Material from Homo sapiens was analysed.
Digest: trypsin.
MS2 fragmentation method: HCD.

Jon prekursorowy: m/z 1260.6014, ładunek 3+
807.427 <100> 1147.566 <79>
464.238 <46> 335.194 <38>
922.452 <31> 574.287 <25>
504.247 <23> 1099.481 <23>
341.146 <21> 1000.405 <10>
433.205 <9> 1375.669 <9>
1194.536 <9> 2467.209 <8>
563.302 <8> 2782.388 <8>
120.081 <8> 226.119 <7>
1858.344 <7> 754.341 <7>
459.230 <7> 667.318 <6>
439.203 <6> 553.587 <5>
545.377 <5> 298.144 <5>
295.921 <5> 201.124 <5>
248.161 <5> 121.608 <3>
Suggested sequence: DIFGAYSMDVITGTSFGVNIDSLNNPQDPFVESTK isolated at M+1 (prob. 0.85)
Theoretical neutral mass: 3777.7720 Da | From protein: Cytochrome P450 3A5 (CYP3A5, P20815) | Order not fixed by the main ion series: D1-G4, M8-D9, I11-L23, P26-Q27, P29-F30, T34-K35
Ion assignments: y2 at 248.161; y3 at 335.194; y4 at 464.238; y5 at 563.302; y7 at 807.427; y8 at 922.452; y10 at 1147.566; y10²⁺ at 574.287; y12 at 1375.669; b4 at 433.205; b5 at 504.247; b6 at 667.318; b7 at 754.341; b9 at 1000.405; b10 at 1099.481; a2 at 201.124; int PQ at 226.119; int PQD at 341.146; int MDVI at 459.230; immonium F at 120.081